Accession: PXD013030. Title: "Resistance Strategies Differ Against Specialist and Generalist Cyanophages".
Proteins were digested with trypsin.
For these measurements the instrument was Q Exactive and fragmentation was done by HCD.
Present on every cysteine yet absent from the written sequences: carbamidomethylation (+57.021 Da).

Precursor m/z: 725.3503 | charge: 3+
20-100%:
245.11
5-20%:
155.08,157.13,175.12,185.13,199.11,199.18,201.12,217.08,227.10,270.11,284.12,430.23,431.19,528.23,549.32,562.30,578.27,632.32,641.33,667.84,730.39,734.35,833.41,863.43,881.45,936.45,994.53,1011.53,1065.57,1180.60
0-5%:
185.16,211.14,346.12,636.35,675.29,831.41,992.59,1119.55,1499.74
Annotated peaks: 245.11 = y(2), 528.23 = y(5), 185.13 = b(2), 636.35 = b(6), 881.45 = b(9), 994.53 = b(10), 1065.57 = b(11), 1180.60 = b(12), 641.33 = b(13)^2, 1499.74 = b(15), 227.10 = y(2)-H2O, 863.43 = b(9)-H2O, 632.32 = b(13)-H2O^2, 667.84 = b(14)-H2O^2, 157.13 = a(2), 155.08 = internal GP, 201.12 = internal LS, 217.08 = internal DT, 284.12 = internal GPE, 431.19 = internal FGPE
Candidates, best first:
1. ALNHLSSTGLADTAFFGPEPE: 99%
Chemical formula: C97H144N24O33; Monoisotopic mass: 2173.0328 Da; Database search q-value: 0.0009; Peptide ends: one end was not made by the enzyme; Residues the ladder does not order: A1-L2, N3-S6, S7-G9, A14-F15, G17-E19, P20-E21